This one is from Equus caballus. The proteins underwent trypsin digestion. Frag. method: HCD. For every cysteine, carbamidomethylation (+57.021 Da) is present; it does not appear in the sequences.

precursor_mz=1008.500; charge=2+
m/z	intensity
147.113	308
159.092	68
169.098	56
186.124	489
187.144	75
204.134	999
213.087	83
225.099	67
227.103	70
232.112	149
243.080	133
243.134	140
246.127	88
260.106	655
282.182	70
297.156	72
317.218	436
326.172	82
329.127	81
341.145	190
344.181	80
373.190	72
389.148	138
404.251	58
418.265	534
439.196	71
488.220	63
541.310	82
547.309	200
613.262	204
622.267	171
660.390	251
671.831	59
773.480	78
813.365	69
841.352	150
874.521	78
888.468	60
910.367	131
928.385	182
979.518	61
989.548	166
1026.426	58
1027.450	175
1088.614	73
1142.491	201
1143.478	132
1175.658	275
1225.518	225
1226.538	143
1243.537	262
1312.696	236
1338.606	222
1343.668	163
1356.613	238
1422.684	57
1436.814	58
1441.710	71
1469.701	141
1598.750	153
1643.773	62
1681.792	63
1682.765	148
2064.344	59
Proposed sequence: VCIDSEHSVDTLLETLGK [confident, 99%]
Modifications: only the fixed ones
Formula: C85H142N22O32S
Matched intensity: 78%
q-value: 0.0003
Measured neutral mass: 2014.985 Da
Order not fixed by the main ion series: V1-C2, S5-E6
Fragment annotation: 204.134 y2 | 260.106 b2 | 418.265 y4 | 186.124 y2-H2O | 317.218 y3 | 147.113 y1 | 1175.658 y11 | 1243.537 b11 | 660.390 y6 | 1356.613 b12 | 1312.696 y12 | 1225.518 b11-H2O | 1338.606 b12-H2O | 613.262 b11-H2O^2 | 1142.491 b10 | 547.309 y5 | 928.385 b8 | 1027.450 b9 | 622.267 b11^2 | 989.548 y9 | 1598.750 b14 | 841.352 b7 | 232.112 a2 | 1469.701 b13 | 243.134 int. LE | 389.148 int. CID | 910.367 b8-H2O | 326.172 int. LET-H2O | 344.181 int. LET | 773.480 y7 | 874.521 y8 | 1088.614 y10 | 373.190 b3 | 439.196 int. HSVD | 225.099 int. HS | 1681.792 b15-H2O | 488.220 b4